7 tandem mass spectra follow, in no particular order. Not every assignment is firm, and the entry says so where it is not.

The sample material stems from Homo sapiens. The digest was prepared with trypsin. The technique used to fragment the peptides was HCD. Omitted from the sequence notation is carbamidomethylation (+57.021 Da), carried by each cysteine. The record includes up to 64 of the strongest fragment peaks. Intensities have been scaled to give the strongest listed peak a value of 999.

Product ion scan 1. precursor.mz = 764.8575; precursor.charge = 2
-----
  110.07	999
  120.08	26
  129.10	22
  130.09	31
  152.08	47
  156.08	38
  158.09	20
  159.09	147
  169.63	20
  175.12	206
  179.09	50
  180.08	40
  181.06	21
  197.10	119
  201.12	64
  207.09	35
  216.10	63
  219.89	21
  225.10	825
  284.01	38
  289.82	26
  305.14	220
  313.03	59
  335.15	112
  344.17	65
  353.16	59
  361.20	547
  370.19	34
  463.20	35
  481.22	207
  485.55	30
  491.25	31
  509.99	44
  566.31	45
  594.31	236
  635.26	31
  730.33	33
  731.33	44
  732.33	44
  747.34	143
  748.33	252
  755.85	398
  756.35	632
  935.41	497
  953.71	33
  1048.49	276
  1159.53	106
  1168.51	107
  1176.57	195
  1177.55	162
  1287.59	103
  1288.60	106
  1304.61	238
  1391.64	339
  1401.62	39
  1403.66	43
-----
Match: HSQQIGDSWEWR, probability 0.99
Molecular formula: C67H93N21O21; From protein: Ubiquitin-like-conjugating enzyme ATG10 (ATG10, Q9H0Y0); Species: Homo sapiens
Annotation: H immonium (110.07), b2 (225.10), parent-NH3²⁺ (756.35), y2 (361.20), y7 (935.41), parent-H2O²⁺ (755.85), y11 (1391.64), y8 (1048.49), b7-H2O (748.33), y10 (1304.61), b5 (594.31), b4 (481.22), y1 (175.12), W immonium (159.09), a2 (197.10), b3-H2O (335.15), b10 (1168.51), y10-NH3 iso1 (1288.60), y9-NH3 (1159.53), y10-NH3 (1287.59), int(SQ) (216.10), b3 (353.16), a5 (566.31), b4-H2O (463.20), b2-H2O (207.09), y1-NH3 (158.09)

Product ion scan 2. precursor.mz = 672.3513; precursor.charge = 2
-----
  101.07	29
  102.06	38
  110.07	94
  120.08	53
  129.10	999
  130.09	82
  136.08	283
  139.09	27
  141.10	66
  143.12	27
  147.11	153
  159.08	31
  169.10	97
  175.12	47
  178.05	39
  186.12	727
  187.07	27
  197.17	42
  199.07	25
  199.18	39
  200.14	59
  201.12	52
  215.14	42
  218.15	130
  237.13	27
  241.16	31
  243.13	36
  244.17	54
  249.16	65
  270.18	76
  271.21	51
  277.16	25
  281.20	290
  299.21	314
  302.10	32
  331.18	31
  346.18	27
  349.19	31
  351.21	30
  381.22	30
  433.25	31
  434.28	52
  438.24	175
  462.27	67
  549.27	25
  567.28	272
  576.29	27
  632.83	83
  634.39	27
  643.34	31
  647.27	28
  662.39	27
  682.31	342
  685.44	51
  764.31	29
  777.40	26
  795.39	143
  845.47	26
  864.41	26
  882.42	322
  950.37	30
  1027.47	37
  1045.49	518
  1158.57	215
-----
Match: GKIYSLN(+0.98)EGYAK, probability 0.99
Molecular formula: C61H94N14O20; From protein: Fructose-1,6-bisphosphatase isozyme 2 (FBP2, O00757); Species: Homo sapiens
Annotation: y1-H2O (129.10), b2 (186.12), y9 (1045.49), y6 (682.31), y8 (882.42), b3 (299.21), b3-H2O (281.20), Y immonium (136.08), y5 (567.28), y10 (1158.57), y4 (438.24), y1 (147.11), y7 (795.39), y2 (218.15), b2-NH3 (169.10), y1-NH3 (130.09), b4 (462.27), int(IY-CO) (249.16), y2-H2O (200.14), y2-NH3 (201.12), a4 (434.28), a3 (271.21), E immonium (102.06), y9-H2O (1027.47), int(N(+0.98)EG) (302.10), int(EG-CO) (159.08), y3 (381.22), int(EG) (187.07), b6 (662.39), y8-H2O (864.41), y5-H2O (549.27), int(IY) (277.16)

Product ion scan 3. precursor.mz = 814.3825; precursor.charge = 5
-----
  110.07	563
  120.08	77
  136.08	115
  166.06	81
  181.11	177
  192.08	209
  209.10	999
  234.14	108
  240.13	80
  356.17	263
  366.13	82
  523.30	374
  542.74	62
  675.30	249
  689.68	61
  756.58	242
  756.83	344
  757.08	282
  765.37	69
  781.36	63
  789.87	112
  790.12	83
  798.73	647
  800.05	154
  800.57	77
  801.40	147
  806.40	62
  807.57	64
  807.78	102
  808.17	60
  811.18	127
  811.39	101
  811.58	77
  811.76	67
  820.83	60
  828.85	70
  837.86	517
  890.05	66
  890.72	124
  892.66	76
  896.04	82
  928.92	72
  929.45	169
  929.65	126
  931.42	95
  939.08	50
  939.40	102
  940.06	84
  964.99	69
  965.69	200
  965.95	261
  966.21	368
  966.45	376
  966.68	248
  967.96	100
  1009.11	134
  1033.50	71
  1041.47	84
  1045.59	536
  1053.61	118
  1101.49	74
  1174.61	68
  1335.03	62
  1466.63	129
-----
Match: AHFFTQGSAHSDTTADPACHASSSLTAHEPPLLYDLSK, probability 0.90
Molecular formula: C177H263N49O60S; From protein: Arylsulfatase A (ARSA, P15289); Species: Homo sapiens
Annotation: b2 (209.10), y22³⁺ (798.73), H immonium (110.07), y9 (1045.59), b16²⁺ (837.86), y27³⁺ (966.45), y9²⁺ (523.30), b3 (356.17), a2 (181.11), Y immonium (136.08), y2 (234.14), b26³⁺ (896.04), F immonium (120.08), b16-H2O²⁺ (828.85), y18²⁺ (964.99), b10²⁺ (542.74)

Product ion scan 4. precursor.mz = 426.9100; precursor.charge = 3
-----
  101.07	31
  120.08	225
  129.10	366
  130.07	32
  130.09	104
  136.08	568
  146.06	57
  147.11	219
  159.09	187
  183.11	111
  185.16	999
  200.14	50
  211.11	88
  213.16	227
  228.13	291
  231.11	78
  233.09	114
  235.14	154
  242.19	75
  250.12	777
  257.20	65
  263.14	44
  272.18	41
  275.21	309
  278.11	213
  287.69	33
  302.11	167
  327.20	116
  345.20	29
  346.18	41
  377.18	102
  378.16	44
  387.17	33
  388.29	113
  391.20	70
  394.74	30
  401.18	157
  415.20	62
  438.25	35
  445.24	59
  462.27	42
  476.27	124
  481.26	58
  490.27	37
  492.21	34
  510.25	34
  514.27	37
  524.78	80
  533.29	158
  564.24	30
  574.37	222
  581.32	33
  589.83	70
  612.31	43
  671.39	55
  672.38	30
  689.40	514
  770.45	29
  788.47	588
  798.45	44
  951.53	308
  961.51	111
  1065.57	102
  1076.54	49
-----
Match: VLNYVDWIKK with an M+1 precursor, probability 0.90
Molecular formula: C62H96N14O15; From protein: Complement C1r subcomponent (C1R, P00736); Species: Homo sapiens
Annotation: a2 (185.16), int(NY-CO) (250.12), y6 (788.47), Y immonium (136.08), y5 (689.40), y1-H2O (129.10), y2 (275.21), y7 (951.53), int(LN) (228.13), b2 (213.16), y4 (574.37), y1 (147.11), int(NY) (278.11), W immonium (159.09), int(DW) (302.11), y8²⁺ (533.29), int(VDW) (401.18), int(YV-CO) (235.14), y7²⁺ (476.27), b3 (327.20), y3 (388.29), y1-NH3 (130.09), y8 (1065.57), int(NYV) (377.18), y8-NH3²⁺ (524.78), int(IK) (242.19), int(LNY) (391.20), y9²⁺ (589.83), y2-H2O (257.20), int(DWI) (415.20), y5-H2O (671.39), int(LN-CO) (200.14), int(YVD) (378.16), int(YV) (263.14), a4 (462.27), b4 (490.27), int(VDWI) (514.27), int(NYVD) (492.21), y9-NH3²⁺ (581.32), y4²⁺ (287.69), y5-NH3 (672.38), int(YVDW) (564.24), y6²⁺ (394.74), y6-H2O (770.45), y5²⁺ (345.20)

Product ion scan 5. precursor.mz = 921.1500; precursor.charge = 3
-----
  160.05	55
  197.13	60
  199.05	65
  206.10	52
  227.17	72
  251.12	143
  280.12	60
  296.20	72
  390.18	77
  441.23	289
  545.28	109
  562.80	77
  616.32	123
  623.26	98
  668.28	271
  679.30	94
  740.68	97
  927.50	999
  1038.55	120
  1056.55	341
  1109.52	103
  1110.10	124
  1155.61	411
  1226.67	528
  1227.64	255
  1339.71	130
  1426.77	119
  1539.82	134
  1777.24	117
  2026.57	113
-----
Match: MFQNFPTELLLSLAVEPLTANFHK with an M+1 precursor, probability 0.80 / MFQN(+0.98)FPTELLLSLAVEPLTANFHK, probability 0.05 / none of these, probability 0.15
From protein: Gamma-glutamyl hydrolase (GGH, Q92820); Species: Homo sapiens
Annotation (top candidate): y8 (927.50), y11 (1226.67), y10 (1155.61), y9 (1056.55), b5 (668.28), a2 (251.12), y14 (1539.82), y5 (616.32), y9-H2O (1038.55), y13 (1426.77), y4 (545.28), int(FQN) (390.18), int(LL) (227.17)

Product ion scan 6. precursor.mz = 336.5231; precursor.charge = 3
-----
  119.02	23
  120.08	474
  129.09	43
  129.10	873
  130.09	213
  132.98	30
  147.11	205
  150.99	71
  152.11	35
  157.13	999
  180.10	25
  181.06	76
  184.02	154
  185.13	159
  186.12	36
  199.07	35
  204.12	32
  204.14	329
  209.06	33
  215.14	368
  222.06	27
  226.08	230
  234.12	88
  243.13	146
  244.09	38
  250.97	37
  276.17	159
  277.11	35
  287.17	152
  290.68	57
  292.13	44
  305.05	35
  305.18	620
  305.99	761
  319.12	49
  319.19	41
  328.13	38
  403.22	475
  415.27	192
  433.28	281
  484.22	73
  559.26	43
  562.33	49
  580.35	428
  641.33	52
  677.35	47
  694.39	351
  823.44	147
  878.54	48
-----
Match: ALENFKTGK, probability 0.99
Molecular formula: C45H74N12O14; From protein: Probable ATP-dependent RNA helicase DDX43 (DDX43, Q9NXZ2); Species: Homo sapiens
Annotation: a2 (157.13), y1-H2O (129.10), y3 (305.18), y7-H2O²⁺ (403.22), F immonium (120.08), y5 (580.35), int(LE-CO) (215.14), y6 (694.39), y2 (204.14), y4 (433.28), int(EN-H2O) (226.08), y1-NH3 (130.09), y1 (147.11), y4-H2O (415.27), int(FK) (276.17), b2 (185.13), y3-H2O (287.17), y7 (823.44), int(LE) (243.13), y5²⁺ (290.68), y5-H2O (562.33), y6-NH3 (677.35), int(EN) (244.09), y2-H2O (186.12)

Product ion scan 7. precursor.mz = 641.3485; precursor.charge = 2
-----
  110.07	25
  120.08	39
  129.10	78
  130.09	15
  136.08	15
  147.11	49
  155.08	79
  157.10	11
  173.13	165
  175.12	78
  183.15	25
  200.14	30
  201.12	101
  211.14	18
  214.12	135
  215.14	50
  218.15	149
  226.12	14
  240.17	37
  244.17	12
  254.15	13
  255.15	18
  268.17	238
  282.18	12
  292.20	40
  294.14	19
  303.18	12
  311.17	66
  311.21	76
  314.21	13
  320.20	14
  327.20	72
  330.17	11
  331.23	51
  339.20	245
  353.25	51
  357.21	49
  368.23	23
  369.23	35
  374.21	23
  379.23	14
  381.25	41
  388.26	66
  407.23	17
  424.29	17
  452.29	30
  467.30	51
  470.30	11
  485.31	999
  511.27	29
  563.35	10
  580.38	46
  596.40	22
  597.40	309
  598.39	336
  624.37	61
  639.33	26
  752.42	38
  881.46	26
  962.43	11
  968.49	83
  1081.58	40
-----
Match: SLLSELQHAQR, probability 0.90
Molecular formula: C54H92N18O18; From protein: Guanylate-binding protein 5 (GBP5, Q96PP8); Species: Homo sapiens
Annotation: a2 (173.13), b2 (201.12), y8 (968.49), y1 (175.12), y9 (1081.58), y6 (752.42), y4 (511.27), y5 (639.33), y7 (881.46), H immonium (110.07), y3 (374.21), b3 (314.21), y2 (303.18)